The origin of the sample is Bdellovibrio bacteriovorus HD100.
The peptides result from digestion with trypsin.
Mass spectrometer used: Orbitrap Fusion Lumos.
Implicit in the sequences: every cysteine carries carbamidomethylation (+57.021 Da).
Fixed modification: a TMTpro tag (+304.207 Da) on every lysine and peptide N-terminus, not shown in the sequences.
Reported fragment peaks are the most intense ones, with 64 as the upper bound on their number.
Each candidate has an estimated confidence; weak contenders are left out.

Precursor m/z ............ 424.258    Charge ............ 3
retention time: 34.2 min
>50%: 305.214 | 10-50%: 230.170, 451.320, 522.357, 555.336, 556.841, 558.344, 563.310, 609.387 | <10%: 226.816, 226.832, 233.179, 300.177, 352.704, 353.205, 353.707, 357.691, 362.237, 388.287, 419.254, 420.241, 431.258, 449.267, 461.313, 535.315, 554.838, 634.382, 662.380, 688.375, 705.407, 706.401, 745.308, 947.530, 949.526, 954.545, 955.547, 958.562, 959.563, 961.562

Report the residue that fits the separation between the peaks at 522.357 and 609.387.
The residue mass of serine (S) is 87.032, which matches the gap of 87.030.

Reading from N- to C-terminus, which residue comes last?
Lysine, symbol K.

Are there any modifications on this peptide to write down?
No, none.

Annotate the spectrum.
305.214 intact tag, 362.237 b_1, 431.258 b_2-18, 449.267 b_2, 451.320 y_1, 522.357 y_2, 535.315 a_3, 563.310 b_3, 609.387 y_3, 634.382 a_4, 662.380 b_4

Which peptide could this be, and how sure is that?
GSNVSAK
Chance of being right: 0.99
Also possible: -

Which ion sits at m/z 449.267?
At m/z 449.267 the ion is b_2, which denotes the first 2 residues (GS), charge 1+.

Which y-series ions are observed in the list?
y1, y2 and y3.

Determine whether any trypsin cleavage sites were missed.
Count: 0.

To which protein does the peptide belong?
Transcription termination/antitermination protein NusA (nusA, Q6MMS7), residues 437 to 443.